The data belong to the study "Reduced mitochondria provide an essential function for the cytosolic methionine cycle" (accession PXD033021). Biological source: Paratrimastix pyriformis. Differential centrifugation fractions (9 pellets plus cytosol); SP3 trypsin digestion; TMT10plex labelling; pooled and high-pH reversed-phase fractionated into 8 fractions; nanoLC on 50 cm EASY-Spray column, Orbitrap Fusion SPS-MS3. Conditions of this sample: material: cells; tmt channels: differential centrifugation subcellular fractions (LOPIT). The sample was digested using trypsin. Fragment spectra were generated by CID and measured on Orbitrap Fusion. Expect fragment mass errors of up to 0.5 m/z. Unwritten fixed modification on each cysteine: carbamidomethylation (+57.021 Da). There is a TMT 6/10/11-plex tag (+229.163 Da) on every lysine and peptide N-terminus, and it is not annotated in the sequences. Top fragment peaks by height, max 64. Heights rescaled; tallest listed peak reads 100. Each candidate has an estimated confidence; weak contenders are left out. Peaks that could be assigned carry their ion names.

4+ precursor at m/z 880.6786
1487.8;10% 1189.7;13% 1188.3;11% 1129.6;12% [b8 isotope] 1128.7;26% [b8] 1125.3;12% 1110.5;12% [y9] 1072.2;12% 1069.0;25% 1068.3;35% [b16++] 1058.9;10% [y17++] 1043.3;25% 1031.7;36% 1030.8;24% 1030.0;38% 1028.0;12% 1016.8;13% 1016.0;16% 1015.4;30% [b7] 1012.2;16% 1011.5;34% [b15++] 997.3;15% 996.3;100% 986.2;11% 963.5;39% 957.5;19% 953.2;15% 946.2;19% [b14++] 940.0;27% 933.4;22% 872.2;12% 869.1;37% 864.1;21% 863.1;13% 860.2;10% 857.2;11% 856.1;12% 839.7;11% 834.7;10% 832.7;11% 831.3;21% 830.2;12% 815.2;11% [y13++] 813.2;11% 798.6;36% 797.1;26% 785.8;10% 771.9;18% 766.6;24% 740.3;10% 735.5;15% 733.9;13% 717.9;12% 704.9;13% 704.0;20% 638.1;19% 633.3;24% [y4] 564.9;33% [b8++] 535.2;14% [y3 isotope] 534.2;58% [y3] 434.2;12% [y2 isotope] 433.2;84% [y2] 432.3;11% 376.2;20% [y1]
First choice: LCNDLGILFQEQDDMLDCYGDAAVTGK (confidence 0.90)
Elemental formula: C145[13C]8H241N35[15N]2O51S3; Theoretical neutral mass: 3518.6773 Da; Matched intensity: 32%; Backbone bonds with an ion: 11 of 26; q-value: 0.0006; Neutral mass: 3518.685 Da